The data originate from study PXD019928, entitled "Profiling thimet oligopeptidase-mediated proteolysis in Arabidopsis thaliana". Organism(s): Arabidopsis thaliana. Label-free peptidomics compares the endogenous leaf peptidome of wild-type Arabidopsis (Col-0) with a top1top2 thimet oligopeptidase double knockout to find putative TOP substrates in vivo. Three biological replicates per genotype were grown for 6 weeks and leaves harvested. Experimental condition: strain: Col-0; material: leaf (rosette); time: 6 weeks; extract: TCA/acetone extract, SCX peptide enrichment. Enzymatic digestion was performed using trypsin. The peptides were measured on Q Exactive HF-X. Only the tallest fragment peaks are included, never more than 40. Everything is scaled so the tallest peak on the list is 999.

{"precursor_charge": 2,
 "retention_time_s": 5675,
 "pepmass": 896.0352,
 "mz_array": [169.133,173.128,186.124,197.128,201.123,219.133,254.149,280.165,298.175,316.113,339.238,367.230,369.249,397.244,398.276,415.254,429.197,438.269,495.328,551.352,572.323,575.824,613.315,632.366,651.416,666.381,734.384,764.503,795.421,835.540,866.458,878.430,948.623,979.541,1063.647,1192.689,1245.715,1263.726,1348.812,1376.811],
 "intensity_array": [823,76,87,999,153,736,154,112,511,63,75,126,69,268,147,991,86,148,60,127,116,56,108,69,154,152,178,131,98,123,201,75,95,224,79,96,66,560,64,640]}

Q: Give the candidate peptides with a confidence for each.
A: GKVLPGVIALDEAIPVTV
Posterior probability: 0.99

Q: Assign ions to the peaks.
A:
- int. PV-CO, 169.133
- b2, 186.124
- int. PV, 197.128
- y2-H2O, 201.123
- y2, 219.133
- int. PGV, 254.149
- int. PVT-H2O, 280.165
- int. PVT, 298.175
- int. DEA, 316.113
- int. VLPG, 367.230
- y4-H2O, 397.244
- b4, 398.276
- y4, 415.254
- int. ALDE, 429.197
- int. PGVIA, 438.269
- b5, 495.328
- int. PGVIAL, 551.352
- b13^2, 632.366
- b7, 651.416
- b8, 764.503
- b9, 835.540
- b10, 948.623
- b11, 1063.647
- b12, 1192.689
- b13-H2O, 1245.715
- b13, 1263.726
- a14, 1348.812
- b14, 1376.811

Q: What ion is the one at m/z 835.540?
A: m/z: 835.540 | Ion: b9 | Description: the first 9 residues (GKVLPGVIA), charge 1+

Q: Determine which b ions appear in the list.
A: b2, b4, b5, b7, b8, b9, b10, b11, b12, b13 and b14.

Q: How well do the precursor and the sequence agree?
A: m/z calculated: 896.0349. Resulting error: +0.3 ppm.

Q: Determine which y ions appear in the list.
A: y2 and y4.